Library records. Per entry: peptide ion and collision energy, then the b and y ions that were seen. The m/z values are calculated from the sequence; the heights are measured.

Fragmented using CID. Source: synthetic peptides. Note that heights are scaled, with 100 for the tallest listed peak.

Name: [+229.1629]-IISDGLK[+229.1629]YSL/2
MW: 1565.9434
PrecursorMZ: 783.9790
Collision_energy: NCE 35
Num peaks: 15
343.254 28 b1
456.338 19 b2
543.370 8 b3
593.384 51 b7 2+
658.397 96 b4
674.916 29 b8 2+
715.419 5 b5
718.432 24 b9 2+
739.455 13 y4
828.503 10 b6
852.539 3 y5
909.561 100 y6
1024.588 11 y7
1111.620 36 y8
1224.704 41 y9

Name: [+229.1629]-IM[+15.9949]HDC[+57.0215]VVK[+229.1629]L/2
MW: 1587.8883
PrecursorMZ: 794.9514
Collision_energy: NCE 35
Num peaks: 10
343.254 33 b1
489.360 33 y2
588.428 17 y3
729.404 67 b8 2+
742.376 50 b4
847.527 100 y5
962.554 33 y6
1099.613 33 y7
1100.543 33 b7
1246.649 17 y8

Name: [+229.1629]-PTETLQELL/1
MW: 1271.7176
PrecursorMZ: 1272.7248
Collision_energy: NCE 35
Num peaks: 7
428.271 2 b2
557.313 12 b3
658.361 16 b4
771.445 22 b5
899.504 39 b6
1028.546 95 b7
1141.630 100 b8

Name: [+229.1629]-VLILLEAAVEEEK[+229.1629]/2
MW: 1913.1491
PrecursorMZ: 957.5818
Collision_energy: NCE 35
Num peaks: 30
329.239 16 b1
376.276 50 y1
442.323 34 b2
467.258 3 y6 2+
505.318 19 y2
555.407 50 b3
567.298 6 y8 2+
623.840 6 y9 2+
634.361 28 y3
668.491 59 b4
680.382 3 y10 2+
736.924 12 y11 2+
763.404 50 y4
781.575 59 b5
793.466 9 y12 2+
862.472 56 y5
910.617 75 b6
933.509 100 y6
981.655 44 b7
1004.546 53 y7
1052.692 47 b8
1133.589 56 y8
1151.760 31 b9
1246.673 62 y9
1280.803 22 b10
1359.757 62 y10
1409.845 12 b11
1472.841 19 y11
1538.888 22 b12
1585.925 25 y12

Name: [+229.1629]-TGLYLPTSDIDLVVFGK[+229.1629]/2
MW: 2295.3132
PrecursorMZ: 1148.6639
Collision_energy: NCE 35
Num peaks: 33
331.218 1 b1
376.276 2 y1
388.239 5 b2
433.297 7 y2
501.323 18 b3
580.366 12 y3
664.387 49 b4
679.434 15 y4
760.432 2 y12 2+
777.471 58 b5
778.502 11 y5
874.524 1 b6
891.586 28 y6
975.571 4 b7
1006.613 5 y7
1062.603 4 b8
1119.698 21 y8
1177.630 16 b9
1234.724 4 y9
1290.714 5 b10
1321.756 6 y10
1405.741 25 b11
1422.804 4 y11
1518.825 13 b12
1519.857 100 y12
1617.894 13 b13
1632.941 20 y13
1716.962 10 b14
1796.004 7 y14
1864.031 5 b15
1909.088 2 y15
1921.052 3 b16
1966.110 3 y16

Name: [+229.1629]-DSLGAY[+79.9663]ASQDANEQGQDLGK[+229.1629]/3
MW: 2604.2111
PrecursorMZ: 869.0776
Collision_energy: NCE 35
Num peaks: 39
331.208 3 y4 2+
345.197 8 b1
376.276 42 y1
395.237 2 y5 2+
423.748 2 y6 2+
432.229 7 b2
433.297 80 y2
487.777 7 y7 2+
545.313 15 b3
546.381 31 y3
552.298 8 y8 2+
602.335 12 b4
609.320 17 y9 2+
644.838 13 y10 2+
661.408 32 y4
673.372 19 b5
702.352 17 y11 2+
766.381 12 y12 2+
789.467 31 y5
809.897 18 y13 2+
845.416 36 y14 2+
846.488 100 y6
916.401 32 b6
966.931 6 y15 2+
974.547 15 y7
987.439 39 b7
1002.449 7 y16 2+
1074.471 13 b8
1103.589 9 y8
1131.018 9 y19 2+
1202.529 23 b9
1217.632 11 y9
1288.669 8 y10
1317.556 15 b10
1388.593 19 b11
1403.696 4 y11
1502.636 11 b12
1631.679 5 b13
1759.737 1 b14

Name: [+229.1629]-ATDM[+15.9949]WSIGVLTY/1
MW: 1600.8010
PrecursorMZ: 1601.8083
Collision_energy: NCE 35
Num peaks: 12
517.282 28 b3
664.317 6 b4
850.397 16 b5
937.429 24 b6
938.498 2 y8
1050.513 48 b7
1085.534 2 y9
1107.534 36 b8
1206.603 100 b9
1301.608 3 y11
1319.687 81 b10
1420.734 49 b11

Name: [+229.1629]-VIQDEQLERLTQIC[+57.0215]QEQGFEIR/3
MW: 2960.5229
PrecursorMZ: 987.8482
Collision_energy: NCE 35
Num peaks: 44
288.203 8 y2
329.239 10 b1
442.323 9 b2
564.314 1 y4
570.381 12 b3
621.336 9 y5
670.872 14 b9 2+
685.408 60 b4
704.338 1 y11 2+
727.414 9 b10 2+
749.394 18 y6
754.862 1 y12 2+
777.938 6 b11 2+
811.404 3 y13 2+
814.451 18 b5
841.967 22 b12 2+
878.437 5 y7
889.454 36 y14 2+
898.509 13 b13 2+
942.509 14 b6
1006.495 5 y8
1010.518 9 y16 2+
1042.554 13 b15 2+
1055.593 8 b7
1074.547 27 y17 2+
1107.075 38 b16 2+
1139.068 100 y18 2+
1166.526 17 y9
1171.105 10 b17 2+
1184.636 23 b8
1196.582 12 y19 2+
1199.615 5 b18 2+
1260.611 22 y20 2+
1273.150 14 b19 2+
1279.610 9 y10
1317.153 71 y21 2+
1337.671 32 b20 2+
1394.213 38 b21 2+
1407.669 5 y11
1508.716 8 y12
1554.869 1 b11
1621.800 5 y13
1682.927 3 b12
1796.011 6 b13

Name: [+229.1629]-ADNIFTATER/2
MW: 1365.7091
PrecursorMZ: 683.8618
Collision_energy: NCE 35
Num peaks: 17
301.207 12 b1
304.162 2 y2
405.209 3 y3
416.234 78 b2
476.246 6 y4
530.277 22 b3
577.294 9 y5
643.361 40 b4
724.362 21 y6
790.430 36 b5
837.446 12 y7
891.477 21 b6
951.489 100 y8
962.514 22 b7
1063.562 12 b8
1066.516 22 y9
1192.605 34 b9

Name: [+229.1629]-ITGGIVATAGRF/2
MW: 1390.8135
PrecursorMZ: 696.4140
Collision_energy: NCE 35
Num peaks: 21
322.187 1 y2
343.254 31 b1
379.209 2 y3
444.302 12 b2
450.246 5 y4
501.323 6 b3
551.294 7 y5
558.345 13 b4
613.875 60 b11 2+
622.331 14 y6
671.429 44 b5
721.399 16 y7
770.497 33 b6
834.483 5 y8
841.534 30 b7
891.505 11 y9
942.582 14 b8
948.526 32 y10
1013.619 6 b9
1049.574 100 y11
1070.641 7 b10